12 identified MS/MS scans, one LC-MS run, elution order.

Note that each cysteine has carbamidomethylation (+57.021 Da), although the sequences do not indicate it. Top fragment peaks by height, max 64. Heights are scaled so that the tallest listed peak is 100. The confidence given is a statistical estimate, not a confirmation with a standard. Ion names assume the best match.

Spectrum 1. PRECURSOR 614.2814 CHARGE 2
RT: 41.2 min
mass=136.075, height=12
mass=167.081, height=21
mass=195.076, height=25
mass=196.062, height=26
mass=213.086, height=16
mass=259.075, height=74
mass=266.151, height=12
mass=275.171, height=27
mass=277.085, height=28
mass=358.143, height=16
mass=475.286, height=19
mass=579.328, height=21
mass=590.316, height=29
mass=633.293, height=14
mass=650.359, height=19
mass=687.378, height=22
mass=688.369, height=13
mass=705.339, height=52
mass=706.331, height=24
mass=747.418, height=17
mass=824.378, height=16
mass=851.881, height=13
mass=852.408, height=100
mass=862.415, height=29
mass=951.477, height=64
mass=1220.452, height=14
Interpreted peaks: {"y4": 475.286, "y5": 590.316, "y6": 705.339, "y7": 852.408, "y8": 951.477, "b2": 277.085, "b2-CH4SO": 213.086, "b2-H2O": 259.075, "b3-H2O": 358.143}
First choice: EM[+15.9949]VFDDTNLK
Probability: 0.99
Calculated monoisotopic mass: 1226.5489 Da; Share of listed intensity explained: 55%

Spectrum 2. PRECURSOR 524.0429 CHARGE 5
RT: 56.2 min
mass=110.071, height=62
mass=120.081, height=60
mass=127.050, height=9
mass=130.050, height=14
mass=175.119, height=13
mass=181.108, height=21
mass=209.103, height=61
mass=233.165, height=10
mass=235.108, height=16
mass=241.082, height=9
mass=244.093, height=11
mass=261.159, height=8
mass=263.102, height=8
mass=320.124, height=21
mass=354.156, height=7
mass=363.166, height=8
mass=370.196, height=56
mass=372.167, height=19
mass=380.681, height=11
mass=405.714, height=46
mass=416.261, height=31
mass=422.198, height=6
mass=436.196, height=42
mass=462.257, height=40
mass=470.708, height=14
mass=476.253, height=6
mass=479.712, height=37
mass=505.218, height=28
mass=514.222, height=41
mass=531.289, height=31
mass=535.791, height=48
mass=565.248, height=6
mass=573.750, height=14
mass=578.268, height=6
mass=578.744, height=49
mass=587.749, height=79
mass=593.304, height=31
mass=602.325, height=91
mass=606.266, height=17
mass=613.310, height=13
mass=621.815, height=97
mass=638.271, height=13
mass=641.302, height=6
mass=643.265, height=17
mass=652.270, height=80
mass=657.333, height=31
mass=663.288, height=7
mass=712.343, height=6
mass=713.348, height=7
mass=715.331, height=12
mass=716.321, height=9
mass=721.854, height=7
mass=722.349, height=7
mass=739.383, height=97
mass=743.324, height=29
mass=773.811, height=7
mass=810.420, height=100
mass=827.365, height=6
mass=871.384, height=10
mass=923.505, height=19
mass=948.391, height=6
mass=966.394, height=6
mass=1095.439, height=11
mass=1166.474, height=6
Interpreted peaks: {"y1": 175.119, "y3": 416.261, "y4": 531.289, "y5": 602.325, "y6": 739.383, "y6++": 370.196, "y7": 810.420, "y7++": 405.714, "y8": 923.505, "y8++": 462.257, "y9++": 535.791, "y10++": 593.304, "y11++": 621.815, "y12++": 657.333, "y13++": 721.854, "b2": 209.103, "b3": 372.167, "b5": 606.266, "b6": 743.324, "b7": 871.384, "b7++": 436.196, "b8++": 479.712, "b10++": 587.749, "b11++": 652.270, "b14++": 773.811, "y13-NH3++": 713.348, "b3-H2O": 354.156, "b8-H2O++": 470.708, "b9-H2O++": 514.222, "b10-H2O++": 578.744, "b11-H2O++": 643.265, "a2": 181.108, "a5": 578.268, "a6": 715.331, "FL-CO internal": 233.165, "AY internal": 235.108, "AGD internal": 244.093, "FL internal": 261.159, "DF internal": 263.102, "GDF internal": 320.124, "imm(H)": 110.071, "imm(F)": 120.081, "y13++ M+1": 722.349}
First choice: HAYSFHQSSEEAGDFLAHADLQR
Probability: 0.99
Calculated monoisotopic mass: 2615.1789 Da; Share of listed intensity explained: 88%

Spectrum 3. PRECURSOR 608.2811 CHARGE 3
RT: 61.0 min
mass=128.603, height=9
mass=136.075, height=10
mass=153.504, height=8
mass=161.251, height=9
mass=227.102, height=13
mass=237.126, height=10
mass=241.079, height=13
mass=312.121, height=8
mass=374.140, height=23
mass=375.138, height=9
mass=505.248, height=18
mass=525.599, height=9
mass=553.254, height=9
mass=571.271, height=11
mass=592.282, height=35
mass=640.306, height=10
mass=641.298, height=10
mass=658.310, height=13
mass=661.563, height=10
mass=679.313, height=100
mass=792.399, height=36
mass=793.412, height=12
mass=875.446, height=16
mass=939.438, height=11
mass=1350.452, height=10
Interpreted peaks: {"y4": 505.248, "y5": 592.282, "y6": 679.313, "y7": 792.399, "y8": 939.438, "b5": 571.271, "b6": 658.310, "b2-NH3": 241.079, "b3-NH3": 312.121, "b5-H2O": 553.254, "PE internal": 227.102, "PEM[+15.9949] internal": 374.140}
First choice: QEAELSPEM[+15.9949]ISSGSWR
Probability: 0.90
Calculated monoisotopic mass: 1821.8203 Da; Share of listed intensity explained: 69%

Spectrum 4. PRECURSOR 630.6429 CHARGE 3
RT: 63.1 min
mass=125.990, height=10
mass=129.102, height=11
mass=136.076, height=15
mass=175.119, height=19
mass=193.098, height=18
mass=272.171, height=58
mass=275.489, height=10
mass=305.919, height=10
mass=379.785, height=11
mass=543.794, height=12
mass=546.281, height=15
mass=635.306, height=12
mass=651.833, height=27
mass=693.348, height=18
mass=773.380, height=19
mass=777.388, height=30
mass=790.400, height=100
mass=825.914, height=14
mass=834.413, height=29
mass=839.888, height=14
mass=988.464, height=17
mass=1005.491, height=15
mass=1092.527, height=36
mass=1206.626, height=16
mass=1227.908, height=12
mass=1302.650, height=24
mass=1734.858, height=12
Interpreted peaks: {"y1": 175.119, "y4": 546.281, "y5": 693.348, "y6": 790.400, "y8": 1005.491, "y9": 1092.527, "y11": 1302.650, "y11++": 651.833, "y6-NH3": 773.380, "y8-NH3": 988.464}
First choice: LGSGSADPLSSQPFSFHR
Probability: 0.90
Calculated monoisotopic mass: 1888.9068 Da; Share of listed intensity explained: 50%

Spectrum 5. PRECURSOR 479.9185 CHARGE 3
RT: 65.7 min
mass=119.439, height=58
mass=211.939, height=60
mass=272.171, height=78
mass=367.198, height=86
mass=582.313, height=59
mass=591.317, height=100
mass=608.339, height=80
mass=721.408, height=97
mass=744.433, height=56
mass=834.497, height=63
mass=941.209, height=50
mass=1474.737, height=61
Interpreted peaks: {"y3": 367.198, "y5": 608.339, "y7": 834.497, "y10++": 591.317, "y10-H2O++": 582.313}
First choice: NAAEAM[+15.9949]LLQLGYK
Probability: 0.90
Calculated monoisotopic mass: 1436.7334 Da; Share of listed intensity explained: 46%

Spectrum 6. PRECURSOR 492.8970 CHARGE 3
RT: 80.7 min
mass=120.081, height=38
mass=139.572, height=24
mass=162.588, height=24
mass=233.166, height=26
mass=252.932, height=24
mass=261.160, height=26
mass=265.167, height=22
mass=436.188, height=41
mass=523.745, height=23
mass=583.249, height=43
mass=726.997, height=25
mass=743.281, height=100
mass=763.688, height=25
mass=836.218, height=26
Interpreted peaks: {"y3": 436.188, "y4": 583.249, "y5": 743.281, "b2": 261.160, "a2": 233.166, "imm(F)": 120.081}
First choice: LFLCSICFCEK
Probability: 0.90
Calculated monoisotopic mass: 1475.6611 Da; Share of listed intensity explained: 59%

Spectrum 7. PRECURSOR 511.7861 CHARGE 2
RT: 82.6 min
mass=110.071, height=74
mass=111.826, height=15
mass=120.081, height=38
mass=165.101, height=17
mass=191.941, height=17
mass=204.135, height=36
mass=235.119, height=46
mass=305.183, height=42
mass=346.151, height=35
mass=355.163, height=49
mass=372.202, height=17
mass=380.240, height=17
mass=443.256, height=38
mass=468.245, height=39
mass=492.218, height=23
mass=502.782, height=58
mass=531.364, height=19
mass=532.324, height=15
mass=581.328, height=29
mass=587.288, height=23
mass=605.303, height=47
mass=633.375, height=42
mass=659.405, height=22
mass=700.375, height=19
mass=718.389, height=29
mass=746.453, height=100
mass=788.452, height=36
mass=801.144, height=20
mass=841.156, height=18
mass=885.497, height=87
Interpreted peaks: {"y3": 305.183, "y7": 788.452, "y8": 885.497, "y8++": 443.256, "b2": 235.119, "b4": 492.218, "b5": 605.303, "b6": 718.389, "b3-NH3": 346.151, "b5-H2O": 587.288, "b6-H2O": 700.375, "p-H2O++": 502.782, "PQE internal": 355.163, "PQEL internal": 468.245, "PQELL internal": 581.328, "imm(H)": 110.071}
First choice: HPQELLASK
Probability: 0.99
Calculated monoisotopic mass: 1021.5556 Da; Share of listed intensity explained: 63%

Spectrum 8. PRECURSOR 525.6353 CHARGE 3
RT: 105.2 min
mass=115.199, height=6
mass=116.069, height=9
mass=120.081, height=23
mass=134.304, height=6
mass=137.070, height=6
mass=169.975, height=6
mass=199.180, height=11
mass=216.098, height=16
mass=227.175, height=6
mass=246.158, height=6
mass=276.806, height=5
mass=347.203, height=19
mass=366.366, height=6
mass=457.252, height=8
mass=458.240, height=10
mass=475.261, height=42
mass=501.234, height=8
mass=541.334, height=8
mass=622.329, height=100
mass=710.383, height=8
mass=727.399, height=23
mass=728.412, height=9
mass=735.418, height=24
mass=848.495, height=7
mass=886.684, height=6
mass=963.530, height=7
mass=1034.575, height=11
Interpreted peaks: {"y2": 246.158, "y3": 347.203, "y4": 475.261, "y5": 622.329, "y6": 735.418, "y7": 848.495, "y8": 963.530, "y9": 1034.575, "b2": 227.175, "b5": 541.334, "b7": 727.399, "y4-H2O": 457.252, "y4-NH3": 458.240, "a2": 199.180, "SQ internal": 216.098, "imm(F)": 120.081}
First choice: LLSQVADILFQTAR
Probability: 0.99
Calculated monoisotopic mass: 1573.8828 Da; Share of listed intensity explained: 81%

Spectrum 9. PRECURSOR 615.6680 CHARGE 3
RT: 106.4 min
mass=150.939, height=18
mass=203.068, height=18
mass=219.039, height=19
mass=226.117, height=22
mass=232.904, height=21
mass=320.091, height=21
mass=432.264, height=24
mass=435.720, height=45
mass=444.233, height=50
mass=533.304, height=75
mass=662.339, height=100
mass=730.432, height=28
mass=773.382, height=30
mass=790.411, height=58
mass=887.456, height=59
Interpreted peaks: {"y4": 432.264, "y5": 533.304, "y6": 662.339, "y7": 790.411, "y8": 887.456, "y8++": 444.233, "y7-NH3": 773.382, "y8-NH3++": 435.720, "PQ internal": 226.117}
First choice: WPIFTLLSPQETGSIR
Probability: 0.90
Calculated monoisotopic mass: 1843.9832 Da; Share of listed intensity explained: 79%

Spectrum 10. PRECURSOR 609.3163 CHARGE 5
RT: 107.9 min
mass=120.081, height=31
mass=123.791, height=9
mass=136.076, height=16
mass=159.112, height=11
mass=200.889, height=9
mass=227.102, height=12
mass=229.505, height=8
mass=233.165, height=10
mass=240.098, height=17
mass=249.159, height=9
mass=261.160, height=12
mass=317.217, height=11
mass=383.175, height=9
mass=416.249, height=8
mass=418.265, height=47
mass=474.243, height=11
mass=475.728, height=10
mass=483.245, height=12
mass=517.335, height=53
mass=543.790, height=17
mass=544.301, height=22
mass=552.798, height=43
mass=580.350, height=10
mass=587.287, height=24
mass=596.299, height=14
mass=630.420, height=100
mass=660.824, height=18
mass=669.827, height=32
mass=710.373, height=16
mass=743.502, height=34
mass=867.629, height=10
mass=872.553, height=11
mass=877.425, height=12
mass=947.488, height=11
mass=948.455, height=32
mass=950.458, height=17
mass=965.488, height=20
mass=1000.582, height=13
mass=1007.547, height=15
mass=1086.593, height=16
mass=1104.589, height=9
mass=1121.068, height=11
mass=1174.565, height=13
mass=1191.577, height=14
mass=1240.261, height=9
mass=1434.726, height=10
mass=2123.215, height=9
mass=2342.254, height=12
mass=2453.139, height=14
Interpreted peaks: {"y3": 317.217, "y3++": 159.112, "y4": 418.265, "y5": 517.335, "y6": 630.420, "y7": 743.502, "y8": 872.553, "b9": 965.488, "b9++": 483.245, "b11": 1191.577, "b11++": 596.299, "b12++": 669.827, "b8-NH3": 877.425, "b9-H2O": 947.488, "b9-NH3": 948.455, "b9-H2O++": 474.243, "b11-NH3": 1174.565, "b11-H2O++": 587.287, "b12-H2O++": 660.824, "b13-NH3": 1434.726, "PE internal": 227.102, "FI-CO internal": 233.165, "FI internal": 261.160, "imm(F)": 120.081}
First choice: QFAPIHAEAPEFIEM[+15.9949]SVEQEILVTGIK
Probability: 0.90
Calculated monoisotopic mass: 3041.5420 Da; Share of listed intensity explained: 62%

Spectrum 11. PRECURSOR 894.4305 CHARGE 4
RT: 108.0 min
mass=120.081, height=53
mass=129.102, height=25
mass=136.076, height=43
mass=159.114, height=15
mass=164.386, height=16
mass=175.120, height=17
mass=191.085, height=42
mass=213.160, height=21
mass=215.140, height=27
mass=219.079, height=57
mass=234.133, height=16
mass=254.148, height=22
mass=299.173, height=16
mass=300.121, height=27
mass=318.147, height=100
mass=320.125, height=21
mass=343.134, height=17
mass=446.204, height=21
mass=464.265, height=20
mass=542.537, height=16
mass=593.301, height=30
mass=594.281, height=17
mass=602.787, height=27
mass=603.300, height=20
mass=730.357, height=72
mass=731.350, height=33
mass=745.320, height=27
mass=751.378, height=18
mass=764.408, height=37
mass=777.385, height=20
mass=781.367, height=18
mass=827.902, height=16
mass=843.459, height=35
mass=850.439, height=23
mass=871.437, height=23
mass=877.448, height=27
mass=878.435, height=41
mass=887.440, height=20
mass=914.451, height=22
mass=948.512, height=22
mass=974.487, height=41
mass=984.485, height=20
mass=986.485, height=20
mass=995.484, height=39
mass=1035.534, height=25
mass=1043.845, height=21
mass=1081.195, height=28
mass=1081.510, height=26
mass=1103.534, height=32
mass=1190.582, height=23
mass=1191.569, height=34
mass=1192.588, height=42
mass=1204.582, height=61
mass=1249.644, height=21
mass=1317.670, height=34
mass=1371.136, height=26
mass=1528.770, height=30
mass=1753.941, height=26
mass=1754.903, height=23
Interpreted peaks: {"y1": 175.120, "y4": 464.265, "y5": 593.301, "y6": 730.357, "y7": 843.459, "y8": 974.487, "y9": 1103.534, "y10": 1204.582, "y10++": 602.787, "y11": 1317.670, "y13++": 764.408, "y15++": 877.448, "y26+++": 1043.845, "b2": 219.079, "b3": 318.147, "b4": 446.204, "y10-NH3++": 594.281, "b3-CH4SO": 254.148, "a2": 191.085, "p-CH4SO++++": 878.435, "LT internal": 215.140, "AVQ internal": 299.173, "imm(F)": 120.081}
First choice: M[+15.9949]AVQFELEDLNM[+15.9949]RPDPEPLLTEMIHEAAFR
Probability: 0.90
Calculated monoisotopic mass: 3573.6942 Da; Share of listed intensity explained: 50%

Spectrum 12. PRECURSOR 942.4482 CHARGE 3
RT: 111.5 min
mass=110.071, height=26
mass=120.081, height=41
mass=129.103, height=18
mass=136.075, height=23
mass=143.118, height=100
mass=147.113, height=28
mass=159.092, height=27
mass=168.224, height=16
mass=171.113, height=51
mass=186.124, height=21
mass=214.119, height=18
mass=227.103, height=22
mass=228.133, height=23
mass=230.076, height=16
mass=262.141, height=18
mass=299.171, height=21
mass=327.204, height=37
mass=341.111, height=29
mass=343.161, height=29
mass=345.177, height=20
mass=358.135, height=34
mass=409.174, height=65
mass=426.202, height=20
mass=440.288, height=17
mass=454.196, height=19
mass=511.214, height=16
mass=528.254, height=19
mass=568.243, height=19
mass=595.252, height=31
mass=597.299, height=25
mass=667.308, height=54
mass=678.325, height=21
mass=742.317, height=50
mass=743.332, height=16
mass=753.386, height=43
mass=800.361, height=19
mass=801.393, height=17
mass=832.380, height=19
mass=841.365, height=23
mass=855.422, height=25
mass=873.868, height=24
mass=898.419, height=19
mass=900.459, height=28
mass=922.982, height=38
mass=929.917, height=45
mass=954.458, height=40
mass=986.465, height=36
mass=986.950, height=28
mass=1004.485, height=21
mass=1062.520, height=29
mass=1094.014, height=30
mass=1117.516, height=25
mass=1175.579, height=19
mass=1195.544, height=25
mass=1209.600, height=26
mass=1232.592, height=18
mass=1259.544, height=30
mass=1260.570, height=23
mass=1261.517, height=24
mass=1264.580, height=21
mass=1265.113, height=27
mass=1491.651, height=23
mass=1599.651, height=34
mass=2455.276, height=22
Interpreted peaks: {"y1": 147.113, "y2": 262.141, "y3": 409.174, "y4": 595.252, "y5": 742.317, "y6": 855.422, "y10": 1259.544, "y15++": 929.917, "y16++": 986.465, "b2": 171.113, "b3": 299.171, "y1-H2O": 129.103, "y3-CH4SO": 345.177, "y5-CH4SO": 678.325, "y10-CH4SO": 1195.544, "y16-CH4SO++": 954.458, "b5-NH3": 511.214, "a2": 143.118, "LNV internal": 327.204, "NDL internal": 343.161, "QND internal": 358.135, "LNVI internal": 440.288, "imm(H)": 110.071, "imm(F)": 120.081, "imm(W)": 159.092}
First choice: GLQNDLNVILFSDHGMTDIFWM[+15.9949]DK
Probability: 0.90
Calculated monoisotopic mass: 2824.3200 Da; Share of listed intensity explained: 48%

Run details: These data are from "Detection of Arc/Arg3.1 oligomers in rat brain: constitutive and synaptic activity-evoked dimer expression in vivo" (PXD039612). Material from Rattus norvegicus was analysed. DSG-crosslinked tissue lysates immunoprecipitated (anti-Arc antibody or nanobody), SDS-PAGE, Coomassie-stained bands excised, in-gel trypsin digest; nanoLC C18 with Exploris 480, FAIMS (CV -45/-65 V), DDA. Protein digestion was performed with trypsin. The instrument was Orbitrap Exploris 480, and the fragmentation method was HCD.